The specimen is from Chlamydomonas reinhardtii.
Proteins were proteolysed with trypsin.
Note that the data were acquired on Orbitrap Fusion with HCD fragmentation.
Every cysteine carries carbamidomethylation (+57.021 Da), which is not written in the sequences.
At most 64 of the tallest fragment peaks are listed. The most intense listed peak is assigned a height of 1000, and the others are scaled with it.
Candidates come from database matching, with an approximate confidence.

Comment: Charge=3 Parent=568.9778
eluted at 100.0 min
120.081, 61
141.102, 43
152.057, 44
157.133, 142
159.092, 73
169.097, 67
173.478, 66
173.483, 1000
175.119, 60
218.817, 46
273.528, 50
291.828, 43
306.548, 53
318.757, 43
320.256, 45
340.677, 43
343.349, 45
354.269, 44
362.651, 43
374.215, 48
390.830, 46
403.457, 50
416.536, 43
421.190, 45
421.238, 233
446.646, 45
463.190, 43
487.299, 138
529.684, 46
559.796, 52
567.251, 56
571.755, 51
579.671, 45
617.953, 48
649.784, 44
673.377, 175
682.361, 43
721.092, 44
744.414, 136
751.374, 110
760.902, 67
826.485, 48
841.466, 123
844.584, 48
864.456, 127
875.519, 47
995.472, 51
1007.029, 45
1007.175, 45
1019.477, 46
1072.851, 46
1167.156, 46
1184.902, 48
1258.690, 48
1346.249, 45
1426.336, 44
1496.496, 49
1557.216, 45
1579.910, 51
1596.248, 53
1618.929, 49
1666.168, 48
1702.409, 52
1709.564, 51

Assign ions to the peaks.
{"y1 +R": 175.12, "y3 +QA": 374.22, "y4 +L": 487.30, "y5 +W": 673.38, "y6 +A": 744.41, "y7 +P": 841.47, "y7^2": 421.24, "y14^2": 760.90, "b8": 751.37, "b9 +I": 864.46, "a2": 157.13, "immonium W": 159.09}

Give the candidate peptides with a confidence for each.
  ALLSGHDGIPAWLQAR	99%

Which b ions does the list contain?
b8 and b9.

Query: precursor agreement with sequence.
Error in ppm: +0.5 (calculated m/z 568.9775).

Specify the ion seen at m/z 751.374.
At m/z 751.374 the ion is b8, which denotes the first 8 residues (ALLSGHDG), charge 1+.